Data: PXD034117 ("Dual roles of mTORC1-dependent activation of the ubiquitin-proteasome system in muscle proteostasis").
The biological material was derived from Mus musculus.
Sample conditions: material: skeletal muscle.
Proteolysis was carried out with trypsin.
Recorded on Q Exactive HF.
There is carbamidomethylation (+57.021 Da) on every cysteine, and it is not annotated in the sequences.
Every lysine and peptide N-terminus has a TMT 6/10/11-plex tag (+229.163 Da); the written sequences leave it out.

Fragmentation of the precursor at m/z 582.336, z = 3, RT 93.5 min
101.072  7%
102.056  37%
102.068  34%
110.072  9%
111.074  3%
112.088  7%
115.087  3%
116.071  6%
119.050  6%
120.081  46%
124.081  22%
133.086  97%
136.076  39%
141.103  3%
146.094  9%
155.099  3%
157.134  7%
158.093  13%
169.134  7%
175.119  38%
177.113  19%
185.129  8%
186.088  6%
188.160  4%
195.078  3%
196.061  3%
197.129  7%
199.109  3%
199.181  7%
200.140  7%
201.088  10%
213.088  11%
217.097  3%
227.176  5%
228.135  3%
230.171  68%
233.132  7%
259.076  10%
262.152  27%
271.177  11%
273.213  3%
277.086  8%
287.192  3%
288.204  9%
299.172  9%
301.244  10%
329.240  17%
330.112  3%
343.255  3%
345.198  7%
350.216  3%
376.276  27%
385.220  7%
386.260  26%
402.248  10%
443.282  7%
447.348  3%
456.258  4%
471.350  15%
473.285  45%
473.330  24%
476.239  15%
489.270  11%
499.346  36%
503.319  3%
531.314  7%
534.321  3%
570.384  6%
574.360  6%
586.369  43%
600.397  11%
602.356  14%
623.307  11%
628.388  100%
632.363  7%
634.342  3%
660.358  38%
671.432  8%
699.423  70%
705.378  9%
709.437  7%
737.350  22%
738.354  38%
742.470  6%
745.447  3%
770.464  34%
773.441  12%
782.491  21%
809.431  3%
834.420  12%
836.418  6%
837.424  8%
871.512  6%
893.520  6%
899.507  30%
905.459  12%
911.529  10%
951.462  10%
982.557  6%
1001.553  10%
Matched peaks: imm. E at 102.056, imm. R-NH3 at 112.088, y1-NH3 at 158.093, y1 at 175.119, intact tag at 230.171, y2-NH3 at 271.177, y2 at 288.204, int(LAN) at 299.172, a1 at 301.244, b1 at 329.240, y3-NH3 at 385.220, b2 at 386.260, y3 at 402.248, y4-NH3 at 456.258, a3 at 471.350, y4 at 473.285, b3 at 499.346, y5 at 586.369, a4 at 600.397, b4 at 628.388, a5 at 671.432, b5 at 699.423, a6 at 742.470, b6 at 770.464, y7-CH4SO at 782.491, a7 at 871.512, b7 at 899.507, y8-CH4SO at 911.529
Candidate: VGIEAAEM[Oxidation]LLANLR
Assignment confidence: 99%
Modified residues: oxidation on M8 | Calculated monoisotopic mass: 1743.9756 Da | Matched intensity: 46% | Bond coverage: 12 of 13 | Source protein: RNA 3'-terminal phosphate cyclase (RtcA, Q9D7H3) | Position in protein: 273-286 | Species: Mus musculus | Observed mass: 1743.986 Da | Residues whose order the peaks leave open: M8-L9